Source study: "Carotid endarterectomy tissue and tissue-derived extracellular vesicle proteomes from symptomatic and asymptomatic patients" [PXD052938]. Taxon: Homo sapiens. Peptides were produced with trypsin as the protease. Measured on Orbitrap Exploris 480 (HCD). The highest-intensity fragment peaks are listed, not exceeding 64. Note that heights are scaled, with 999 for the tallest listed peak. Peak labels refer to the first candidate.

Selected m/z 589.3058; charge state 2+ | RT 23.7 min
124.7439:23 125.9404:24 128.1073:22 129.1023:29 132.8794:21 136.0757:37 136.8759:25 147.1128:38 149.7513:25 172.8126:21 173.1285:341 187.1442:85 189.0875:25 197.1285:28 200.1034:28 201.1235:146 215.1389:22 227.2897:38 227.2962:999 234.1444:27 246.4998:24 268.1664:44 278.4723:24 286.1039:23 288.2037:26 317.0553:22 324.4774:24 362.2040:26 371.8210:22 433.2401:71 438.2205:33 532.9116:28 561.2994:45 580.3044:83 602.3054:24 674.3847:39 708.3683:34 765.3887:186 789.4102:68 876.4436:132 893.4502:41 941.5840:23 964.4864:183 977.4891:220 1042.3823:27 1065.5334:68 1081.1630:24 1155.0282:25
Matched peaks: 173.1285 a2, 977.4891 y9, 201.1235 b2, 876.4436 y8, 580.3044 precursor-H2O 2+, 433.2401 y4, 789.4102 y7, 561.2994 y5, 674.3847 y6, 147.1128 y1, 129.1023 y1-H2O, 234.1444 y2, 362.2040 y3
Peptide matches:
1. SLTSDLQAQSK [0.99]
Modifications: none | Precursor mass error: -1.3 ppm | Explained intensity: 35% | Cleavages seen: 9 of 10 | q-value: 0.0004 | From protein: Vitronectin (VTN, P04004) | Position in protein: 97-107 | Protein's organism: Homo sapiens | Precursor neutral mass: 1176.597 Da | Peptide ends: one end was not made by the enzyme | Residues whose order the peaks leave open: S1-L2